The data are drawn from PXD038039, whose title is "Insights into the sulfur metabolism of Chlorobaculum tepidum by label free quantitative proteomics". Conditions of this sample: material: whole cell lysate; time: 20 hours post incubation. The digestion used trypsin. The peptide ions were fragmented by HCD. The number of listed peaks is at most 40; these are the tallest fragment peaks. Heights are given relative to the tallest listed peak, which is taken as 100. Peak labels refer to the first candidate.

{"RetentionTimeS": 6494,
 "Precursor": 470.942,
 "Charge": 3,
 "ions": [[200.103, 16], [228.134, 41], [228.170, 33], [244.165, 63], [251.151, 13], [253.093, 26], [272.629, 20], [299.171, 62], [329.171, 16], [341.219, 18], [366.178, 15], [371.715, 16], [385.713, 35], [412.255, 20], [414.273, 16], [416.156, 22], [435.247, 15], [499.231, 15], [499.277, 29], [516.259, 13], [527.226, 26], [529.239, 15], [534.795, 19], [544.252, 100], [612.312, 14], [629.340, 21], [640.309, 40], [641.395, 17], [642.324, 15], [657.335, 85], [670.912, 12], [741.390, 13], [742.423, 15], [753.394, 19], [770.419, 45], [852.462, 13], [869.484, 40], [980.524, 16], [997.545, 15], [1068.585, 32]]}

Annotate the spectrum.
int QA 200.103 | int VQ 228.134 | int VK 228.170 | y2 244.165 | int HL 251.151 | int DH 253.093 | b4^2 272.629 | int VQA 299.171 | b5^2 329.171 | int LVQ 341.219 | int DHL 366.178 | b6^2 385.713 | int LVQA 412.255 | y4 414.273 | int YDH 416.156 | b7^2 435.247 | b8^2 499.277 | a4 516.259 | b4-NH3 527.226 | int YDHL 529.239 | b9^2 534.795 | b4 544.252 | a5 629.340 | b5-NH3 640.309 | y6 641.395 | b5 657.335 | a6 742.423 | b6-NH3 753.394 | b6 770.419 | b7-NH3 852.462 | b7 869.484 | b8-NH3 980.524 | b8 997.545 | b9 1068.585

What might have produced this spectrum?
KYDHLLVQAVKP
Reliability: 0.99

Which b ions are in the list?
b4, b5, b6, b7, b8 and b9.

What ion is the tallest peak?
Ion: b4. m/z: 544.252. Corresponds to the first 4 residues (KYDH), charge 1+.

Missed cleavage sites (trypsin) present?
It contains 1, located after K1.